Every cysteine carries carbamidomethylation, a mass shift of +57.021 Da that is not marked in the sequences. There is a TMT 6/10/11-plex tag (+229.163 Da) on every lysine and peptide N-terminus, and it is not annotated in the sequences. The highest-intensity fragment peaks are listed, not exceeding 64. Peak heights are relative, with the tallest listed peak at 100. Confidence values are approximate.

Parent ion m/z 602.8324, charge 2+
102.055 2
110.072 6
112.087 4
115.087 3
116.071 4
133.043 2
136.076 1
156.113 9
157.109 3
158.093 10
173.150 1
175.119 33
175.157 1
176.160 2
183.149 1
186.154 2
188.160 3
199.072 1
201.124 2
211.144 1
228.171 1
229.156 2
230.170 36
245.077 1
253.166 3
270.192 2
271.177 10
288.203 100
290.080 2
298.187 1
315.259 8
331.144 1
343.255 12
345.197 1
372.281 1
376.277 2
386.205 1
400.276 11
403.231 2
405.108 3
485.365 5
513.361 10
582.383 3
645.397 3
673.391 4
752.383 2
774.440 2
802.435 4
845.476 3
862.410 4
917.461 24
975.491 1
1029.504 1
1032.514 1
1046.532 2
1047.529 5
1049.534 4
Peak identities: y1 +R (175.119); y2 +L (288.203); y3 +D (403.231); y7 (862.410); b1 +L (343.255); b2 +G (400.276); b3 +L (513.361); b4 +C (673.391); b5 +E (802.435); b6 +D (917.461); y1-H2O (157.109); y1-NH3 (158.093); y2-H2O (270.192); y2-NH3 (271.177); y3-NH3 (386.205); a1 (315.259); a2 (372.281); a3 (485.365); a4 (645.397); a5 (774.440); internal-ED (245.077); internal-CE (290.080); internal-GLC (331.144); internal-CED (405.108); imm(E) (102.055); imm(R-NH3) (112.087); imm(C(cam)) (133.043); intact tag (230.170)
Likeliest peptide: LGLCEDLR (0.99)
Matched intensity: 81%
From protein: Integrin beta-4 (Itgb4, A2A863)
Organism: Mus musculus
Observed mass: 1203.650 Da
Residues whose order the peaks leave open: none

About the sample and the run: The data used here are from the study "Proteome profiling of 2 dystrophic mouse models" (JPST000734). This one is from Mus musculus. Recorded for this sample: strain: C57BL/6 background; material: tibialis anterior muscle; health: mixed: healthy and Duchenne muscular dystrophy models; time: 16 weeks of age; multiplexed genotypes: wild type, mdx, mdx52 (3 mice each); fraction: IEF fraction 38. The digest was prepared with trypsin. Spectra were recorded on Q Exactive using HCD fragmentation.